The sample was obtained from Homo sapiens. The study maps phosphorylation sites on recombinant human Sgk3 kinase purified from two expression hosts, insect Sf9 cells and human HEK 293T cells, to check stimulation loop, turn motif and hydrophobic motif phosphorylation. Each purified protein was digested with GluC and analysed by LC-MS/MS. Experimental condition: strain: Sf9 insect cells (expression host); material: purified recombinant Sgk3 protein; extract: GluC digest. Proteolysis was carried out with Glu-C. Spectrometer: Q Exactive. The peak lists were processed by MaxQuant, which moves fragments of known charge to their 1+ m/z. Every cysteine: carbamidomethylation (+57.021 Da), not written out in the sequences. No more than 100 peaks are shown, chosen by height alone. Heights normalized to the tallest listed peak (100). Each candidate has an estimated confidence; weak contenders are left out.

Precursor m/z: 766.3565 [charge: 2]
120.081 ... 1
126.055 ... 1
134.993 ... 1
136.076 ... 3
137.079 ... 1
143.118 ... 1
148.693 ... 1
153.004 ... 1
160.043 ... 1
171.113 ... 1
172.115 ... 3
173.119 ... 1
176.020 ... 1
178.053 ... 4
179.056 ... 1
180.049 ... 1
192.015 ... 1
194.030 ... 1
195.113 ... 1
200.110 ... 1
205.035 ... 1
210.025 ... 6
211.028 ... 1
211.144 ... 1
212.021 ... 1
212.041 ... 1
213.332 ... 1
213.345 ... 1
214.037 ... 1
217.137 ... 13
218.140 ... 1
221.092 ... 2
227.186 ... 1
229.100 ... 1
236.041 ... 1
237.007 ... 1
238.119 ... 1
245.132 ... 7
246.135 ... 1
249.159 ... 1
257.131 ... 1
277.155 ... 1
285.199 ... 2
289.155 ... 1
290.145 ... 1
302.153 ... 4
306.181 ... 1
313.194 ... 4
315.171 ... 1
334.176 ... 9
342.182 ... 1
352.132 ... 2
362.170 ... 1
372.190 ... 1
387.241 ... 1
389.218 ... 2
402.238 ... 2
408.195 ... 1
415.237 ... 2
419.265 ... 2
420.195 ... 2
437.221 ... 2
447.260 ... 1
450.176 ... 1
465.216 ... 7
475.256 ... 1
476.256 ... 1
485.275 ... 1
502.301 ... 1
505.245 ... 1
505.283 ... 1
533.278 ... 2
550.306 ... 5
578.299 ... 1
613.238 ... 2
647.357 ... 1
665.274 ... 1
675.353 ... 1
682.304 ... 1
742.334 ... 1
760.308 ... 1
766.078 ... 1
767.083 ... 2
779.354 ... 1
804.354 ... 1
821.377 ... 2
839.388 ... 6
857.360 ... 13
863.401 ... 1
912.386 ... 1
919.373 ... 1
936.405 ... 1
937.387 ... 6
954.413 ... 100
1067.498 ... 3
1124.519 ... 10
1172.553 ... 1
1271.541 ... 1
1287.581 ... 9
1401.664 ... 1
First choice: MLYGLPPFYCRD
Estimated confidence: near certain, 99%
PTMs: only the fixed ones; Chemical formula: C71H102N16O18S2; Calculated monoisotopic mass: 1530.6999 Da; Precursor mass error: -1.0 ppm; Cleavages seen: 9 of 11; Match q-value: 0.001; Source protein: Serine/threonine-protein kinase Sgk3 (SGK3, Q96BR1); Organism: Homo sapiens; Peptide ends: one end was not made by the enzyme
Marked peaks:
Imm-F	120.08
Imm-Y	136.08
Imm-Y 13C	137.08
int GL-CO	143.12
int GL	171.11
int PP	195.11
int LP	211.14
a_2	217.14
a_2 13C	218.14
int YG	221.09
b_2	245.13
b_2 13C	246.14
int LY-CO	249.16
int LY	277.16
y_2	290.15
int LYG	334.18
int PPF	342.18
b_3	408.20
a_4	437.22
int LYGL	447.26
y_3	450.18
b_4	465.22
int PPFY	505.25
a_5	550.31
b_5	578.30
y_4	613.24
a_6	647.36
int PPFYC	665.27
b_6	675.35
y_5	760.31
int PPFYCR	821.38
y_6	857.36
y_7-H2O	936.41
y_7-NH3	937.39
y_7	954.41
y_8	1067.50
y_9	1124.52
y_10	1287.58